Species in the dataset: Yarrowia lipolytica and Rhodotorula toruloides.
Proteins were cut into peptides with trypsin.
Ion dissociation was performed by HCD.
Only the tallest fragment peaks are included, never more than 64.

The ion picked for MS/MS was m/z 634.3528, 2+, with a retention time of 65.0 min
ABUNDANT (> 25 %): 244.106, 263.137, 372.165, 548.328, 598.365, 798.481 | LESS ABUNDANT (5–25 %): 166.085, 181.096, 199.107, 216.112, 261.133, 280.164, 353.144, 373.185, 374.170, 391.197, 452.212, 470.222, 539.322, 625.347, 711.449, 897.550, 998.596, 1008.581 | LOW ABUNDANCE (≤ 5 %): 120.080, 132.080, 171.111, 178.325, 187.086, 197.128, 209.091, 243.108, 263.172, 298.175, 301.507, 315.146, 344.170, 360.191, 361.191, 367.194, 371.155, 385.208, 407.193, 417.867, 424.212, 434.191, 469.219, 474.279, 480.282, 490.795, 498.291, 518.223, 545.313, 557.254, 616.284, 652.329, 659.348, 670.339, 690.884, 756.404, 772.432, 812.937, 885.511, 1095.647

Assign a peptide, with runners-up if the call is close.
GDPTVSLPVNLR (confidence 0.99)

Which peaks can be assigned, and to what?
int. PT-28: 171.111
int. PT-18: 181.096
int. PV: 197.128
int. PT: 199.107
int. PTV-18: 280.164
int. PTV: 298.175
b4-18: 353.144
b4: 371.155
int. PTVS: 385.208
b5-18: 452.212
b5: 470.222
y9-18^2: 490.795
int. PTVSL: 498.291
y10-18^2: 539.322
y10^2: 548.328
b6: 557.254
y5: 598.365
p-18^2: 625.347
b7-18: 652.329
b7: 670.339
y6: 711.449
y7: 798.481
y8: 897.550
y9: 998.596
y10: 1095.647